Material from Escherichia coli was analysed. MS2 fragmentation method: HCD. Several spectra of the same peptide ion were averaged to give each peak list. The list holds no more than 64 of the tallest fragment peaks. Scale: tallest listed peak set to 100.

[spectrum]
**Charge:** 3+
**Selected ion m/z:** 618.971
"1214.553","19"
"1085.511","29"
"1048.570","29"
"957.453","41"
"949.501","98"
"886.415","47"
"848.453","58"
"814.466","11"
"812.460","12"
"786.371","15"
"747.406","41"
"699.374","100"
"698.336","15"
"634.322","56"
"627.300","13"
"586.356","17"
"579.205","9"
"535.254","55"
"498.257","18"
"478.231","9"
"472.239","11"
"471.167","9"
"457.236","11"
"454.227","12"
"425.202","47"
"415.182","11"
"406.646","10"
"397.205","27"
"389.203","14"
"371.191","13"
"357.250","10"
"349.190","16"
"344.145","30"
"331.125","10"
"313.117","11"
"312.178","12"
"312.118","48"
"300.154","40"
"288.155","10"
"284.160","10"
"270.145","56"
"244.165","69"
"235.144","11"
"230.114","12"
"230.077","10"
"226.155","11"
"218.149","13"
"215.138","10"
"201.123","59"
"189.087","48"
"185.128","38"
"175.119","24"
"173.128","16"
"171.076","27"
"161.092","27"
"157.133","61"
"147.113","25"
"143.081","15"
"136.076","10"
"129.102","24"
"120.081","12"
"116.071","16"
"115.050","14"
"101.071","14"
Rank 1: LADLDLEQATSAEWHR
Confidence: confident
Modified residues: none; Elemental formula: C80H123N23O28; Matched intensity: 26%; Order not shown by the fragments: L1-A2, L4-L6, T10-S11
Assigned peaks:
m/z 175.119: y1
m/z 312.178: y2
m/z 498.257: y3
m/z 627.300: y4
m/z 698.336: y5
m/z 886.415: y7
m/z 957.453: y8
m/z 1085.511: y9
m/z 1214.553: y10
m/z 185.128: b2
m/z 300.154: b3
m/z 157.133: a2
m/z 344.145: int(DLD)
m/z 371.191: int(LEQ)
m/z 415.182: int(ADLD)
m/z 457.236: int(DLDL)
m/z 101.071: imm(Q)